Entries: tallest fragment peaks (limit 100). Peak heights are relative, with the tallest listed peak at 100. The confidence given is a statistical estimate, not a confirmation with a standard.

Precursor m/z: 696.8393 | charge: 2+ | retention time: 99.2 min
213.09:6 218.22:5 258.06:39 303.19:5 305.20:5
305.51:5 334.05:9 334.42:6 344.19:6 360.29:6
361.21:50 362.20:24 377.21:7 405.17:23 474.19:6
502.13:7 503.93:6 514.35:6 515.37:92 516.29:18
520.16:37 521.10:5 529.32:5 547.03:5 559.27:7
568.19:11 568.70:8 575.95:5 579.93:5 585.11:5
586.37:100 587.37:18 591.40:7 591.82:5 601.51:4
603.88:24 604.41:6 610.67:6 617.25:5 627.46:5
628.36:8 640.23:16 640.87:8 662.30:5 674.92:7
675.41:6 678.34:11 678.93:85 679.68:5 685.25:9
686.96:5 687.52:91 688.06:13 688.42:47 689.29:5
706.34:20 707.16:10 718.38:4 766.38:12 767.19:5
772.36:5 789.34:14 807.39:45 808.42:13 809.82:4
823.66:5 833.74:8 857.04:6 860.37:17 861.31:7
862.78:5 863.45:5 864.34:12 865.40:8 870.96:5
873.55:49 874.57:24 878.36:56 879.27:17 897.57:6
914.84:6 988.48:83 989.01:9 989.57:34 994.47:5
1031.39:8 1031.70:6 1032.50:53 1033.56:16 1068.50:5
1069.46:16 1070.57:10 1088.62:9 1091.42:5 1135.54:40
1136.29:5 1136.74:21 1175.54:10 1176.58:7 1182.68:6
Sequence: DAAFDWTAPLSAK
Estimated confidence: very high
Molecular formula: C64H93N15O20
Theoretical neutral mass: 1391.6721 Da
Bonds covered: 9 of 12
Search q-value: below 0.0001
Species: Prymnesium parvum
Neutral mass: 1391.664 Da
Annotated peaks: 218.22 -> y2 | 258.06 -> b3 | 305.20 -> y3 | 344.19 -> y7 2+ | 377.21 -> a4 | 405.17 -> b4 | 502.13 -> b5-H2O | 515.37 -> y5 | 516.29 -> y5 M+1 | 520.16 -> b5 | 521.10 -> b5 M+1 | 586.37 -> y6 | 587.37 -> y6 M+1 | 603.88 -> y11 2+ | 678.34 -> a6 | 687.52 -> y7 | 688.06 -> p-H2O 2+ | 706.34 -> b6 | 707.16 -> b6 M+1 | 789.34 -> b7-H2O | 807.39 -> b7 | 808.42 -> b7 M+1 | 860.37 -> b8-H2O | 861.31 -> b8-H2O M+1 | 873.55 -> y8 | 874.57 -> y8 M+1 | 878.36 -> b8 | 879.27 -> b8 M+1 | 988.48 -> y9 | 1088.62 -> b10 | 1135.54 -> y10 | 1175.54 -> b11 | 1176.58 -> b11 M+1

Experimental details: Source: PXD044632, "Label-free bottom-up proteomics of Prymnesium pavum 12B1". Sample: Prymnesium parvum. The digestion used trypsin. These are CID spectra acquired on Orbitrap Fusion. MS2 resolution: low (0.5 m/z tolerance).